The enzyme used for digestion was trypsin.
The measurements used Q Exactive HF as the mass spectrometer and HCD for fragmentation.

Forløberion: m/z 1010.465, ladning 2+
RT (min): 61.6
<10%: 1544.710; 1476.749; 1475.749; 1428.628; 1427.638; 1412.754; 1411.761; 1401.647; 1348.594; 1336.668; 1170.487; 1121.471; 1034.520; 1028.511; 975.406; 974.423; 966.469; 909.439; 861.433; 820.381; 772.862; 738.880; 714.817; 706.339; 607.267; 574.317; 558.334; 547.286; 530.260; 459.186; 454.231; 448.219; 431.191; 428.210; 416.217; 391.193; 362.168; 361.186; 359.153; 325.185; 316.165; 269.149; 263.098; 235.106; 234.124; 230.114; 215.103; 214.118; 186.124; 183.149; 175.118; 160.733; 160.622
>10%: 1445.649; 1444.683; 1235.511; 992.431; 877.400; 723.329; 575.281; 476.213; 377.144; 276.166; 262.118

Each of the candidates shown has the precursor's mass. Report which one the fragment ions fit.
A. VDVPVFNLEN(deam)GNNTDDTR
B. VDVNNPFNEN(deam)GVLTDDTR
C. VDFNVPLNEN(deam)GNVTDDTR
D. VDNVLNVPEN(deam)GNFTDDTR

Option: C; peptide: VDFNVPLNEN(deam)GNVTDDTR.

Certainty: secure, 99%
Peaks accounted for: 175.118 is y1, 276.166 is y2, 391.193 is y3, 607.267 is y5, 706.339 is y6, 820.381 is y7, 877.400 is y8, 992.431 is y9, 1121.471 is y10, 1235.511 is y11, 1348.594 is y12, 1445.649 is y13, 723.329 is y13^2, 1544.710 is y14, 772.862 is y14^2, 215.103 is b2, 362.168 is b3, 476.213 is b4, 575.281 is b5, 1028.511 is b9, 974.423 is y9-H2O, 975.406 is y9-NH3, 1427.638 is y13-H2O, 1428.628 is y13-NH3, 714.817 is y13-NH3^2, 459.186 is b4-NH3, 448.219 is a4, 547.286 is a5, 186.124 is int NV-CO, 214.118 is int NV, 234.124 is int FN-CO, 262.118 is int FN, 325.185 is int PLN, 361.186 is int FNV, 377.144 is int DFN, 454.231 is int PLNE